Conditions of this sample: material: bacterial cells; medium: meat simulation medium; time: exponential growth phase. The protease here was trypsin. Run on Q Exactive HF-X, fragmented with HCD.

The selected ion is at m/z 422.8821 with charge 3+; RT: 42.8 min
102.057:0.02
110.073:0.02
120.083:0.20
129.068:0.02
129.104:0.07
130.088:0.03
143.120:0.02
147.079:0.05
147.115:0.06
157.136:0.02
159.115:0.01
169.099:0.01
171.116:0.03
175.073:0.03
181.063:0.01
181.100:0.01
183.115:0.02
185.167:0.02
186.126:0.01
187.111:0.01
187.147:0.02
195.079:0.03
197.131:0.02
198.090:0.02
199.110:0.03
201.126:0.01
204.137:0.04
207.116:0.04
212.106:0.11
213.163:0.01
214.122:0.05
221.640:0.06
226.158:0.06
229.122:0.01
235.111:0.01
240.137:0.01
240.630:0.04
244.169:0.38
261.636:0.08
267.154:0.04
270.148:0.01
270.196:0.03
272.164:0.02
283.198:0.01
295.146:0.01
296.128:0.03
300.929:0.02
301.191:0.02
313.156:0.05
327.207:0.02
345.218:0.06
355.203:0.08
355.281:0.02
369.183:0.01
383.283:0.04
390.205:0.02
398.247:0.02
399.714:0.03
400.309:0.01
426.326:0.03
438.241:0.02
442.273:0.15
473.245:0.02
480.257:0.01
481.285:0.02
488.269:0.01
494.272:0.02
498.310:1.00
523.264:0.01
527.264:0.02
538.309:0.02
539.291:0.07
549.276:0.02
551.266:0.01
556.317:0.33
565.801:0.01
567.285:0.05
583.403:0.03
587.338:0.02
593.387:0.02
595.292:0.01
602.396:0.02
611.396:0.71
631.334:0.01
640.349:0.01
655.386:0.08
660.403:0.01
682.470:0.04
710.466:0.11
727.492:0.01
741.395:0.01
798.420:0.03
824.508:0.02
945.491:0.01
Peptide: SSFFGTLHAN(deam)GK
Probability: 90%
Alternative assignments: n/a
Formula: C57H83N15O18; Theoretical neutral mass: 1265.6041 Da; Mass error: +16.1 ppm; Intensity explained: 13%; Bonds covered: 9 of 11; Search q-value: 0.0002; Measured neutral mass: 1265.624 Da
Peak annotations: 147.12 y1; 204.14 y2; 390.21 y4; 527.26 y5; 640.35 y6; 741.40 y7; 798.42 y8; 399.71 y8++; 945.49 y9; 473.25 y9++; 175.07 b2; 129.10 y1-H2O; 130.09 y1-NH3; 186.13 y2-H2O; 187.11 y2-NH3; 147.08 a2; 110.07 imm(H); 120.08 imm(F)